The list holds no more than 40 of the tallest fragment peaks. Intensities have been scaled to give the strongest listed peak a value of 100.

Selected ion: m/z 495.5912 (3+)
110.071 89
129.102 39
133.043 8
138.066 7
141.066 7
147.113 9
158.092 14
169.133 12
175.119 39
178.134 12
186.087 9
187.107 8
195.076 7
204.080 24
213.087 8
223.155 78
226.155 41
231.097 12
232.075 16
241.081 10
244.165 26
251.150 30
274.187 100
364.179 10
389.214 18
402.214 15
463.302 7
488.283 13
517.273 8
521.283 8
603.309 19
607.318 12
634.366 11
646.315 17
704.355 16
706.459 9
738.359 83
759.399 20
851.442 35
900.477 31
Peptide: EETPKPVTDVDVR
Reliability: 99%
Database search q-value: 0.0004
Measured neutral mass: 1483.752 Da
Fragment matches: y1 = 175.119, y2 = 274.187, y3 = 389.214, y4 = 488.283, y5 = 603.309, y6 = 704.355, y7(2+) = 402.214, y8 = 900.477, y1-NH3 = 158.092, b2-H2O = 241.081, a2 = 231.097

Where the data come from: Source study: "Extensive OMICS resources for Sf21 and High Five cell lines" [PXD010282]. The study's record names Spodoptera frugiperda and Trichoplusia ni. Sample conditions: strain: Sf21; material: cells; extract: tryptic peptides, high pH reversed-phase prefractionated; method: MaxQuant Andromeda peak list, HCD FTMS. Peptides were produced with trypsin as the protease. Where isotope peaks gave a fragment's charge, it was converted to its singly charged m/z.